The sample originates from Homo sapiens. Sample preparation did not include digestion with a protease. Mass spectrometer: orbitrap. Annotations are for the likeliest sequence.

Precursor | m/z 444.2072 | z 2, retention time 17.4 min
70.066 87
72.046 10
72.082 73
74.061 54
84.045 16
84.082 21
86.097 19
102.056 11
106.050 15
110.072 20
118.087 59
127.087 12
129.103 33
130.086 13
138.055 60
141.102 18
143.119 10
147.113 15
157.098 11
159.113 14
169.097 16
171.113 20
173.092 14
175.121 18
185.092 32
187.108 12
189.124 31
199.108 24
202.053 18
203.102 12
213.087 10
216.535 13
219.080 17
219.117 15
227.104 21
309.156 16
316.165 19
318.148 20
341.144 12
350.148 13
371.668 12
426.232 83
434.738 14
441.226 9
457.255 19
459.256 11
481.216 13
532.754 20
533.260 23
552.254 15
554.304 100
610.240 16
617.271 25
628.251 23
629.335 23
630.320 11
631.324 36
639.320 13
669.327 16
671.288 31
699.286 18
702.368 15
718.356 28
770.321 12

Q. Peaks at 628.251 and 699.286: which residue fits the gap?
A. The distance between the peaks is 71.035, which fits the residue mass of alanine (A), 71.037.

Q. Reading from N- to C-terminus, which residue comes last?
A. Valine, symbol V.

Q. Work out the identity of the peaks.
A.
V immonium	72.082
T immonium	74.061
H immonium	110.072
y1	118.087
y2-H2O	171.113
y2	189.124
b2	219.080
b7-H2O(2+)	341.144
b7(2+)	350.148
b6-H2O	610.240
b6	628.251
y7	669.327
b7	699.286
b8	770.321

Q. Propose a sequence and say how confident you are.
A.
1) AM(ox)NGHTAAV	90%

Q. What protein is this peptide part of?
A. Ankyrin repeat domain-containing protein 17 (ANKRD17, O75179), residues 1226 to 1234.

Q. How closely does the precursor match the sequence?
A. Error +3.5 ppm vs. calculated m/z 444.2056.

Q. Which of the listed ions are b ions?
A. b2, b6, b7 and b8.

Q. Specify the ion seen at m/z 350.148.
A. m/z 350.148 corresponds to b7(2+), i.e. the first 7 residues (AMNGHTA), charge 2+.